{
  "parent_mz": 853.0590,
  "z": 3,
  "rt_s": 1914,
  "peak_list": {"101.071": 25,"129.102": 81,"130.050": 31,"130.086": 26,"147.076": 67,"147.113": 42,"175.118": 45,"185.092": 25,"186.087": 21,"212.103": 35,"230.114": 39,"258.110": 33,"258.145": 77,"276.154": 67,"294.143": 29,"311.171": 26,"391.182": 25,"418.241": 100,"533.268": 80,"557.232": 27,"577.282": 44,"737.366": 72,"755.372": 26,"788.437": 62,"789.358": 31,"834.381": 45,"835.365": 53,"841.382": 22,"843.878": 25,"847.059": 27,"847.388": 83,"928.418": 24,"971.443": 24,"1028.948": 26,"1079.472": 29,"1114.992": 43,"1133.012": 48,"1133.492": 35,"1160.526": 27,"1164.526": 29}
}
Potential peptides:
1. QTVATDSHEGLTENREPDSVDEK | 0.90
Mods: none; Source protein: DNA polymerase iota (POLI, Q9UNA4); Measured neutral mass: 2556.155 Da; Order not fixed by the main ion series: Q1-T2, S7-E16, P17-D18, S19-V20
Ions assigned: 147.113 y1, 276.154 y2, 391.182 y3, 577.282 y5, 789.358 y7, 971.443 y17++, 1028.948 y18++, 1079.472 y19++, 1114.992 y20++, 1164.526 y21++, 230.114 b2, 129.102 y1-H2O, 130.086 y1-NH3, 258.145 y2-H2O, 212.103 b2-H2O, 311.171 b3-H2O, 1133.012 b21-NH3++, 101.071 a1, 847.059 p-H2O+++, 847.388 p-NH3+++

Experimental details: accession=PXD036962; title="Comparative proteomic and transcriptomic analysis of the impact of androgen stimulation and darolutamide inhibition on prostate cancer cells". The material is from Homo sapiens. The sample: strain: VCaP; material: prostate cancer cell line. The digesting enzyme was trypsin. For these measurements the instrument was Q Exactive Plus and fragmentation was done by HCD.